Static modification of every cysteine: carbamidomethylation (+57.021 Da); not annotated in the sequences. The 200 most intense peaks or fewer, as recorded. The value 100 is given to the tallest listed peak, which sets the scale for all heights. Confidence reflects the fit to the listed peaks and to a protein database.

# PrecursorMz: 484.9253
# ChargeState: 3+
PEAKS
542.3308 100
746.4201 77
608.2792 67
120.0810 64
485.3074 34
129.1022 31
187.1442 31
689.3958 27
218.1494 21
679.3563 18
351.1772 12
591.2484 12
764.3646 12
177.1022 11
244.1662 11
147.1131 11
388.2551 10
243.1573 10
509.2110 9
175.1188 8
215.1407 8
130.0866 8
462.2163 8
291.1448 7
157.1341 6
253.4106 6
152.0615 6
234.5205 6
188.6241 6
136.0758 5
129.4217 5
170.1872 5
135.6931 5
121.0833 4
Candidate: VNHQEVGFGPGLAK (confidence 99%)
Molecular formula: C65H101N19O19
Precursor mass error: +1.3 ppm
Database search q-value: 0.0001
Source protein: Cell cycle control protein 50A isoform X1 (LOC113502967, A0A7E5WIM2)
Residues: 267-280
Organism: Trichoplusia ni
Annotated peaks: {"120.0810": "immonium F", "121.0833": "immonium F M+1", "129.1022": "y1-H2O", "130.0866": "y1-NH3", "147.1131": "y1", "218.1494": "y2", "243.1573": "y5^2", "351.1772": "b3", "388.2551": "y4", "509.2110": "internal NHQE", "542.3308": "y6", "591.2484": "b5-NH3", "608.2792": "b5", "689.3958": "y7", "746.4201": "y8", "764.3646": "b7"}

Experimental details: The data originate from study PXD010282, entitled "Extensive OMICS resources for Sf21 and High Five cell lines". The study covers Spodoptera frugiperda and Trichoplusia ni. Proteins were subjected to digestion with trypsin. Where isotope peaks gave a fragment's charge, it was converted to its singly charged m/z.